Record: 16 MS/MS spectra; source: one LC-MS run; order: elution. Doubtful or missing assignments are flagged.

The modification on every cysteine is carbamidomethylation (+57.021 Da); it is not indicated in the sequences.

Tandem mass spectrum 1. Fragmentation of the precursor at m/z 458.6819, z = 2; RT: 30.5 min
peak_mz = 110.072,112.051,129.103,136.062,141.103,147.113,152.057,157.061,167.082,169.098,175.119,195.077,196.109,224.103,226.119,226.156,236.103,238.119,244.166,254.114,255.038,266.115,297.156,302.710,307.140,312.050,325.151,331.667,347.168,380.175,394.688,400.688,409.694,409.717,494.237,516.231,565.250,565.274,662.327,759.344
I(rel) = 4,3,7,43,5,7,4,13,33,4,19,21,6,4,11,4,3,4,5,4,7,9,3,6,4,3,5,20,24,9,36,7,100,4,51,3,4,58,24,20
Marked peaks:
y1	175.119
y3	347.168
y4	494.237
y5	565.274
y6	662.327
y6^2+	331.667
b2	255.038
b2-98	157.061
b3-98	254.114
b4-98	325.151
precursor-98^2+	409.694
internal PA-28	141.103
internal PA	169.098
Assignment: SS[Phospho]PAFGDR (confidence 60%); or S[Phospho]SPAFGDR (confidence 35%)
The fragments leave the site open.
Protein match: Delta-aminolevulinic acid dehydratase (ALAD, P13716); Residues: 214-221; Species: Homo sapiens; Observed mass: 915.349 Da

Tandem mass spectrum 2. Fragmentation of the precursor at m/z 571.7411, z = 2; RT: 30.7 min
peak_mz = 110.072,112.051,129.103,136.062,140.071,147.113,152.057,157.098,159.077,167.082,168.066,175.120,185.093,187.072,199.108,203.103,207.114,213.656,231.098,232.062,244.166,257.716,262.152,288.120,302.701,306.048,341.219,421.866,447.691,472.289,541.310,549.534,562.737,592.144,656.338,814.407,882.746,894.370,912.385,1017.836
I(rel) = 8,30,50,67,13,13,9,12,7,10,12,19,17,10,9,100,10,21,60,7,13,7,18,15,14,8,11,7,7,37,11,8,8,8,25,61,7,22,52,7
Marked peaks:
y1	175.120
y2	262.152
y4	472.289
y8	912.385
b2	231.098
b3	288.120
y5-98	541.310
y6-98	656.338
y8-98	814.407
y8-18	894.370
y8-18^2+	447.691
a2	203.103
precursor-18^2+	562.737
internal GT	159.077
internal EG	187.072
Assignment: TEGTDS[Phospho]PLSR (confidence 99%)
Chemical formula: C42H72N13O22P; Calculated monoisotopic mass: 1141.4652 Da; Protein match: Dixin (DIXDC1, Q155Q3); Residues: 256-265; Species: Homo sapiens; Observed mass: 1141.468 Da

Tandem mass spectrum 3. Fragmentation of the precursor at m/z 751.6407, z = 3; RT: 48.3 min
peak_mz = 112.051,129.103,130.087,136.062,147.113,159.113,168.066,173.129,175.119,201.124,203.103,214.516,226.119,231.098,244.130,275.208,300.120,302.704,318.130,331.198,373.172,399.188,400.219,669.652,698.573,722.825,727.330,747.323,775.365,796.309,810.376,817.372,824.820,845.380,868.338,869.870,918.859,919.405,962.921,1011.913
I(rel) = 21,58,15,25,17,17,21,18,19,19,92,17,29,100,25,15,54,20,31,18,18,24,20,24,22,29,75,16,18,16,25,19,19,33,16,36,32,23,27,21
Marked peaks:
y1	147.113
y3	331.198
y7	810.376
y14^2+	796.309
y15^2+	824.820
y16^2+	868.338
y17^2+	918.859
y19^2+	1011.913
b2	231.098
b3	318.130
y1-18	129.103
y1-17	130.087
y4-98	400.219
y14-98^2+	747.323
y17-98^2+	869.870
y18-98^2+	919.405
y19-98^2+	962.921
b3-18	300.120
b4-18	399.188
a2	203.103
internal VT-28	173.129
internal VT	201.124
Assignment: TESVTSGPM[Oxidation]SPEGS[Phospho]PSKS[Phospho]PSK (confidence 45%); or TESVTSGPM[Oxidation]S[Phospho]PEGSPSKS[Phospho]PSK (confidence 45%)
The fragments leave the site open.
Protein match: Beta-adducin (ADD2, P35612); Residues: 684-704; Species: Homo sapiens; Observed mass: 2251.900 Da

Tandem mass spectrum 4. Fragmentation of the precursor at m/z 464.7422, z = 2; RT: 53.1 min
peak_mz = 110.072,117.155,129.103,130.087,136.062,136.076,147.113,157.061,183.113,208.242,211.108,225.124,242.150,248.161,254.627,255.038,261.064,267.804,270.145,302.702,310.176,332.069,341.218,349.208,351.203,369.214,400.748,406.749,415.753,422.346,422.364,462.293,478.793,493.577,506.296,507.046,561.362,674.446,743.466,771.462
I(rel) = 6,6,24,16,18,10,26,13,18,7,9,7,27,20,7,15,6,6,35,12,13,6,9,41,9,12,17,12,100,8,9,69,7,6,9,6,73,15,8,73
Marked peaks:
y1	147.113
y2	248.161
y3	349.208
y4	462.293
y5	561.362
y6	674.446
b2	255.038
y1-18	129.103
y1-17	130.087
y7-98	743.466
b2-98	157.061
b3-98	270.145
b4-98	369.214
precursor-98^2+	415.753
Assignment: SS[Phospho]LVITTK (confidence 75%); or S[Phospho]SLVITTK (confidence 25%)
The fragments leave the site open.
Observed mass: 927.470 Da

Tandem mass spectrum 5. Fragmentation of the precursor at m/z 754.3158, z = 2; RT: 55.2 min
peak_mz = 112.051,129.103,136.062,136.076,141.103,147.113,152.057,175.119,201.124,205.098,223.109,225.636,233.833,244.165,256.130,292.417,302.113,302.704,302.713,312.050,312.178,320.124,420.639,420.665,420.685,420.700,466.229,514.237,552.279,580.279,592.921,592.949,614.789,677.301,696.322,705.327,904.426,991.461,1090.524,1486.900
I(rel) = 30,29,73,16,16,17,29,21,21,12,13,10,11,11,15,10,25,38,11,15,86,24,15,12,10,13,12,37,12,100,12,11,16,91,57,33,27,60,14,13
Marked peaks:
y1	175.119
y2	312.178
y4	514.237
y5	677.301
y7	904.426
y8	991.461
y9	1090.524
y10-98^2+	580.279
b3-98	320.124
a2	223.109
precursor-98^2+	705.327
imm Y	136.076
Assignment: YSS[Phospho]VSNIYSDHR (confidence 95%)
Chemical formula: C61H91N18O25P; Calculated monoisotopic mass: 1506.6140 Da; Protein match: Protein bassoon (BSN, Q9UPA5); Residues: 2061-2072; Species: Homo sapiens; Observed mass: 1506.617 Da

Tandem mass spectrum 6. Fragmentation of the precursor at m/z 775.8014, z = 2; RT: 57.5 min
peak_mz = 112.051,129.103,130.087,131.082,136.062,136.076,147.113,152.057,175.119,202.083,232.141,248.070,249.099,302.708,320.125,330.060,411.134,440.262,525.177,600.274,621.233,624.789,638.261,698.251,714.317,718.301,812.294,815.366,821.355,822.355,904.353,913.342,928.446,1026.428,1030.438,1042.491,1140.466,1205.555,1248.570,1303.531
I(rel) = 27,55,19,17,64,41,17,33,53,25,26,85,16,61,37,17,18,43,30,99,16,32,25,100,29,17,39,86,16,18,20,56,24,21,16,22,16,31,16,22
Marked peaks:
y1	175.119
y2	232.141
y6	698.251
y7	812.294
y8	913.342
y9	1026.428
y10	1140.466
y11	1303.531
b2	248.070
b3	411.134
b4	525.177
b5	638.261
y6-98	600.274
y7-98	714.317
y8-98	815.366
y9-98	928.446
y10-98	1042.491
y11-98	1205.555
b5-17	621.233
imm Y	136.076
Assignment: SCYNLTNPSDS[Phospho]GR (confidence 70%); or SCYNLTNPS[Phospho]DSGR (confidence 30%)
The fragments leave the site open.
Protein match: Tetratricopeptide repeat protein 7B (TTC7B, Q86TV6); Residues: 615-627; Species: Homo sapiens; Observed mass: 1549.588 Da

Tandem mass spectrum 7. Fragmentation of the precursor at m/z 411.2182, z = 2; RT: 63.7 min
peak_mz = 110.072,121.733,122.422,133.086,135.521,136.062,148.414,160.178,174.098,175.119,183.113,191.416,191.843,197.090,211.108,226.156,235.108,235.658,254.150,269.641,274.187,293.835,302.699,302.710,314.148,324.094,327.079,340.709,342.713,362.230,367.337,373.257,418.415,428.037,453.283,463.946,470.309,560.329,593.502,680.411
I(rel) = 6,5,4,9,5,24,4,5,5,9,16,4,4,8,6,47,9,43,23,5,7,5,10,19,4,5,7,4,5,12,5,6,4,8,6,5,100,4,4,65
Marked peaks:
y1	175.119
y2	274.187
y3	373.257
y4	470.309
y4^2+	235.658
y4-17	453.283
b3-98	254.150
precursor-98^2+	362.230
Assignment: AS[Phospho]LPVVR (confidence 95%)
Chemical formula: C33H61N10O12P; Calculated monoisotopic mass: 820.4208 Da; Protein match: Sickle tail protein homolog (KIAA1217, Q5T5P2); Residues: 168-174; Species: Homo sapiens; Observed mass: 820.422 Da

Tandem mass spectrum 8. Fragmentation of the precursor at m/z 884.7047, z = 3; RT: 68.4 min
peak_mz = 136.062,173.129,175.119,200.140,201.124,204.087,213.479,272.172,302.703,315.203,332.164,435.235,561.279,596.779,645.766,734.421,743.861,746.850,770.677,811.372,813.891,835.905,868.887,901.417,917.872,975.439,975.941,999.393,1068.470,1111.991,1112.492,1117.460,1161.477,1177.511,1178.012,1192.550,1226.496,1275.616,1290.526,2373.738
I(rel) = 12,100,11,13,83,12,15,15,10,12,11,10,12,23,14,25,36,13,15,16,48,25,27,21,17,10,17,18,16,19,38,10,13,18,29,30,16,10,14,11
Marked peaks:
y1	175.119
y2	272.172
y3	435.235
y8	999.393
y11	1290.526
y11^2+	645.766
y17^2+	917.872
y21^2+	1117.460
y23^2+	1226.496
b2	201.124
b3	332.164
y5-98	561.279
y8-98	901.417
y11-98	1192.550
y11-98^2+	596.779
y15-98^2+	746.850
y16-98^2+	811.372
y17-98^2+	868.887
y19-98^2+	975.439
y21-98^2+	1068.470
y22-98^2+	1111.991
y23-98^2+	1177.511
a2	173.129
y19-98^2+ 13C	975.941
y22-98^2+ 13C	1112.492
y23-98^2+ 13C	1178.012
Assignment: TVMSGENVDEASAAPGHPQDGS[Phospho]YPR (confidence 99%)
Chemical formula: C106H163N32O44PS; Calculated monoisotopic mass: 2651.0959 Da; Protein match: Potassium voltage-gated channel subfamily A member 1 (KCNA1, Q09470); Residues: 2-26; Species: Homo sapiens; Observed mass: 2651.092 Da

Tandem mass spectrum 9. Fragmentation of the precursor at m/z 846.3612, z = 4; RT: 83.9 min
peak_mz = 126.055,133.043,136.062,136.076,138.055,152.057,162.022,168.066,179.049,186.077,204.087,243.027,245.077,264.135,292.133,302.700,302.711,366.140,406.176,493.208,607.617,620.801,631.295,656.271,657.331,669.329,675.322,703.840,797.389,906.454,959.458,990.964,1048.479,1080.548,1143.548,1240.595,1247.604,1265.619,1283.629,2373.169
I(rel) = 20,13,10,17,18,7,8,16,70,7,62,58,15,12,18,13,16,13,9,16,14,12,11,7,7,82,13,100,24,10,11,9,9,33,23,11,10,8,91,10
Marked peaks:
y1	179.049
y2	292.133
y4	406.176
y5	493.208
y6	656.271
b19^2+	990.964
b20^2+	1048.479
b3-17^2+	204.087
b6-98	675.322
b18-98^2+	906.454
imm C(cam)	133.043
imm Y	136.076
Assignment: KKS[Phospho]PAT[Phospho]PQAKPDGVTATAADEEEDEYSGGLC (confidence 75%); or KKS[Phospho]PATPQAKPDGVT[Phospho]ATAADEEEDEYSGGLC (confidence 5%)
The fragments leave the site open.
Observed mass: 3381.416 Da

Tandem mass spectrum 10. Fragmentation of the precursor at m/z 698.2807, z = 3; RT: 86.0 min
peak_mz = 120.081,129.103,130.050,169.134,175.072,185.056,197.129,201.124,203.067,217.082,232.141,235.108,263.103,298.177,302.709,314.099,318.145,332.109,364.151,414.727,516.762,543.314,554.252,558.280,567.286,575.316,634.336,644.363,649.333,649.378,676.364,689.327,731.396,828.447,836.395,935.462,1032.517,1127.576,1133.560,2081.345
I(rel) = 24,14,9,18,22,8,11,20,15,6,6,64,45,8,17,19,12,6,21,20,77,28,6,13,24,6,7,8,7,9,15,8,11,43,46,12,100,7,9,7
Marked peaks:
y5	543.314
y6	644.363
y7	731.396
y8	828.447
y8^2+	414.727
b2	203.067
b3	332.109
y1-18	129.103
b2-18	185.056
b3-18	314.099
a2	175.072
imm F	120.081
Assignment: DSESSNDDTS[Phospho]FPSTPEGIK (confidence 30%); or DSESSNDDT[Phospho]SFPSTPEGIK (confidence 25%); or DSESS[Phospho]NDDTSFPSTPEGIK (confidence 20%); or DSES[Phospho]SNDDTSFPSTPEGIK (confidence 10%)
The fragments leave the site open.
Protein match: Reticulon-4 (RTN4, Q9NQC3); Residues: 437-455; Species: Homo sapiens; Observed mass: 2091.820 Da
Likely interfering peptide: DFTPVCTTELGR (2+), giving y2 232.141, b2 263.103, b3 364.151, y5 575.316, y6 676.364, y7 836.395, y8 935.462, y9 1032.517, y10 1133.560

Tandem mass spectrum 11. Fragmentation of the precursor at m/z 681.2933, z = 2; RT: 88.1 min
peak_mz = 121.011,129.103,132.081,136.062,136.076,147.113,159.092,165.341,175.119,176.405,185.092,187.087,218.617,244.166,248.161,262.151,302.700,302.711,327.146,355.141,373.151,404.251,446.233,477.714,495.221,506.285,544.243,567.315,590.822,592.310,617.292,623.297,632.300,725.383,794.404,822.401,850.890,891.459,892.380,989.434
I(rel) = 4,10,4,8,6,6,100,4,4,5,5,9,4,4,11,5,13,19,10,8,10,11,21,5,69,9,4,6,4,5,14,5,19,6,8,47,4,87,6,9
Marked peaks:
y1	147.113
y2	248.161
y4	404.251
y5	567.315
y7	725.383
y8	892.380
y9	989.434
y9^2+	495.221
b3	373.151
y1-18	129.103
y8-98	794.404
y9-98	891.459
y9-98^2+	446.233
b3-18	355.141
precursor-98^2+	632.300
imm Y	136.076
imm W	159.092
Assignment: EGWPS[Phospho]SAYGVTK (confidence 95%)
Chemical formula: C58H85N14O22P; Calculated monoisotopic mass: 1360.5700 Da; Protein match: Carbonyl reductase [NADPH] 1 (CBR1, P16152); Residues: 187-198; Species: Homo sapiens; Observed mass: 1360.572 Da

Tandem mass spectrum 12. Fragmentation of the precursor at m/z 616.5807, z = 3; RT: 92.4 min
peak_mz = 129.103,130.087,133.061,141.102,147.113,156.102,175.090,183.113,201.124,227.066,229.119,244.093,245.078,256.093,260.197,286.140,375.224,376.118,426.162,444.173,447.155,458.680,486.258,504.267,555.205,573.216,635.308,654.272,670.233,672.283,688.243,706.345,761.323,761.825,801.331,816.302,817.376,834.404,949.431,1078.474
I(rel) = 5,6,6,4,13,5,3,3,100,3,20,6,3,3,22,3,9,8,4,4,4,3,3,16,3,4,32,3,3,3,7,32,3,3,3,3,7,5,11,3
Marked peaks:
y1	147.113
y2	260.197
y3	375.224
y4	504.267
y5	635.308
y6	706.345
y7	834.404
y8	949.431
y9	1078.474
b2	229.119
b3	286.140
y1-18	129.103
y1-17	130.087
y4-18	486.258
y7-17	817.376
y14-98^2+	761.323
b7-98	672.283
b8-98	801.331
a2	201.124
internal ED-18	227.066
internal DQ	244.093
internal ED	245.078
internal MED	376.118
internal EDQA	444.173
internal AMED	447.155
y14-98^2+ 13C	761.825
Assignment: DIGS[Phospho]ESTEDQAMEDIK (confidence 50%); or DIGSES[Phospho]TEDQAMEDIK (confidence 45%); or DIGSEST[Phospho]EDQAMEDIK (confidence 5%)
The fragments leave the site open.
Protein match: Alpha-S1-casein (CSN1S1, P02662); Residues: 58-73; Species: Bos taurus; Observed mass: 1846.720 Da

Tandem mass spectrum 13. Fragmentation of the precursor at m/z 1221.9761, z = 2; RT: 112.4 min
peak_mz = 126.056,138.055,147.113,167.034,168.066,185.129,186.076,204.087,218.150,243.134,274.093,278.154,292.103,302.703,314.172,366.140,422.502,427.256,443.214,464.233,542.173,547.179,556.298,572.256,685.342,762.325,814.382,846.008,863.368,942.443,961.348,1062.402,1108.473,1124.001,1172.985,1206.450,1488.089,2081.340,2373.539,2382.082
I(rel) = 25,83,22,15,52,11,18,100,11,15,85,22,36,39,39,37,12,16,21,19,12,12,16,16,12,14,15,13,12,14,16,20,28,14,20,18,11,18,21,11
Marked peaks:
y1	147.113
y2	278.154
y3	464.233
y7	961.348
y8	1062.402
y10	1206.450
b2	185.129
b3	314.172
b4	427.256
b5	556.298
b6	685.342
b7	814.382
b8	942.443
y6-98	762.325
y7-98	863.368
y10-98	1108.473
precursor-98^2+	1172.985
internal AELE	443.214
Assignment: IAELEEEQS[Phospho]QGSTTNS[Phospho]DWMK (confidence 98%)
Chemical formula: C94H149N25O45P2S; Calculated monoisotopic mass: 2441.9335 Da; Protein match: Microtubule-associated protein 1B (MAP1B, P46821); Residues: 328-347; Species: Homo sapiens; Observed mass: 2441.938 Da

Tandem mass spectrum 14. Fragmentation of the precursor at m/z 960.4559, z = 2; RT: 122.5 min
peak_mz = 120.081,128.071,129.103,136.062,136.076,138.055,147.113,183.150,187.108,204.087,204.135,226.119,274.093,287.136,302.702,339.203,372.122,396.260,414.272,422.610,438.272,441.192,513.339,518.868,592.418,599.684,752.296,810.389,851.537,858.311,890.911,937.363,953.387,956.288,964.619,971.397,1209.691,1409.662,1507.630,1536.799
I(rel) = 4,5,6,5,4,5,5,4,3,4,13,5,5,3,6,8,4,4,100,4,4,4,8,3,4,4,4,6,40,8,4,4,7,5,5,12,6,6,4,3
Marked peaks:
y1	147.113
y2	204.135
y4	414.272
y5	513.339
y8	851.537
y9	964.619
b3	287.136
b8	956.288
y1-18	129.103
y2-17	187.108
y4-18	396.260
b8-98	858.311
b9-98	971.397
internal PQ	226.119
internal IPQ	339.203
internal PQLV	438.272
Assignment: ATNES[Phospho]EDEIPQLVPIGK (confidence 90%)
Chemical formula: C79H131N20O33P; Calculated monoisotopic mass: 1918.8925 Da; Protein match: Ribosomal L1 domain-containing protein 1 (RSL1D1, O76021); Residues: 357-373; Species: Homo sapiens; Observed mass: 1918.897 Da

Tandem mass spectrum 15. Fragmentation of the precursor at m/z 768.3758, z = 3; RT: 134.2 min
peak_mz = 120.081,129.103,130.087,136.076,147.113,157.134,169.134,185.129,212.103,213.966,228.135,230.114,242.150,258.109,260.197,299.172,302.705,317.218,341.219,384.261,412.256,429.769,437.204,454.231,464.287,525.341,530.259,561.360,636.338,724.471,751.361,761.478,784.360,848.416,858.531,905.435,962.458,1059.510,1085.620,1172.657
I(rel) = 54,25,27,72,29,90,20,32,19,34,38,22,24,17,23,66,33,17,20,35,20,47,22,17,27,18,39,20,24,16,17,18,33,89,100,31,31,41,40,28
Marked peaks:
y1	147.113
y2	260.197
y5	561.360
y7	761.478
y8	858.531
y8^2+	429.769
b2	258.109
b4	454.231
y1-18	129.103
y1-17	130.087
y11-98	1085.620
y12-98	1172.657
b4-17	437.204
a2	230.114
imm Y	136.076
Assignment: QEPVITDSYSGS[Phospho]TPSITSLIK (confidence 40%); or QEPVITDSYSGST[Phospho]PSITSLIK (confidence 35%); or QEPVITDSYS[Phospho]GSTPSITSLIK (confidence 5%)
The fragments leave the site open.
Observed mass: 2302.106 Da

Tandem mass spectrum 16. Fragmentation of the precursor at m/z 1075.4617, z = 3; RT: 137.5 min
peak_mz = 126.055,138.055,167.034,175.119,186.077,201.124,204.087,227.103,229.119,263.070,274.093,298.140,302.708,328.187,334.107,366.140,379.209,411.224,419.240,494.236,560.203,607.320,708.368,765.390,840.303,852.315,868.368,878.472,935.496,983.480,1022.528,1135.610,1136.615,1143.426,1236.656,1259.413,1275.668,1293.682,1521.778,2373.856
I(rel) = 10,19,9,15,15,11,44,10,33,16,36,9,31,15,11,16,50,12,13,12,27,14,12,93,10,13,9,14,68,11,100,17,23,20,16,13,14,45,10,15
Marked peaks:
y1	175.119
y3	379.209
y4	494.236
y5	607.320
y6	708.368
y7	765.390
y8	878.472
y9	935.496
y10	1022.528
y11	1135.610
y12	1236.656
y13	1293.682
y15	1521.778
y19^2+	983.480
b2	229.119
b3	328.187
b7	840.303
b11	1259.413
y13-18	1275.668
b4-18	411.224
a2	201.124
internal PE	227.103
internal M[Oxidation]D	263.070
internal PEA	298.140
internal AM[Oxidation]D	334.107
internal PEAM[Oxidation]D	560.203
y11 13C	1136.615
Assignment: EVVTS[Phospho]EDGSDCPEAM[Oxidation]DLGTLSGIGTLDGFR (confidence 70%); or EVVT[Phospho]SEDGSDCPEAM[Oxidation]DLGTLSGIGTLDGFR (confidence 15%); or EVVTSEDGS[Phospho]DCPEAM[Oxidation]DLGTLSGIGTLDGFR (confidence 10%)
The fragments leave the site open.
Protein match: Fibrinogen alpha chain (FGA, P02671); Residues: 481-510; Species: Homo sapiens; Observed mass: 3223.363 Da

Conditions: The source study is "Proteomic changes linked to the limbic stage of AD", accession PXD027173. Sample origin: Homo sapiens. Sample conditions: material: brain tissue, hippocampal formation; clinical group: Alzheimer's disease (Braak stage III-IV); extract: Fe(III)-IMAC phosphopeptide enrichment. enzyme=trypsin. Acquired on Q Exactive HF with HCD.